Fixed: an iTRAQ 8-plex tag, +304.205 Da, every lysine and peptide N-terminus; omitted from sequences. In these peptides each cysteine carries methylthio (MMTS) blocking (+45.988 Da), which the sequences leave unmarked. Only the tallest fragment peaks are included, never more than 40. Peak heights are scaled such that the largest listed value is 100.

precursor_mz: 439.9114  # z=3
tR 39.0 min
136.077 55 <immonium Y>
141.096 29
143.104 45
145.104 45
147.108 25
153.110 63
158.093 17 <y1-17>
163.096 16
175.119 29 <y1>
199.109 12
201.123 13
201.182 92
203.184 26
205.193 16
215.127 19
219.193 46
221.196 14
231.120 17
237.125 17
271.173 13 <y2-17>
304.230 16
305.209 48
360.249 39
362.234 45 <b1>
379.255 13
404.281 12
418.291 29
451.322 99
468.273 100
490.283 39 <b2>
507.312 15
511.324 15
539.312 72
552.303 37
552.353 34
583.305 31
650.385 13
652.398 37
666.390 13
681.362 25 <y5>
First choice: GQFETYLR (confidence 0.90)
Molecular formula: C53[13C]7H92N15[15N]O17
Calculated monoisotopic mass: 1316.7032 Da
Bond coverage: 4 of 7
Protein's organism: Homo sapiens
Order not fixed by the main ion series: E4-L7

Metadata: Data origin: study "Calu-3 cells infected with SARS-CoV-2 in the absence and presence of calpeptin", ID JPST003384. The biological material was derived from Homo sapiens. Sample details: strain: Calu-3; material: cells. Digest: trypsin. The measurements were made on TripleTOF 5600.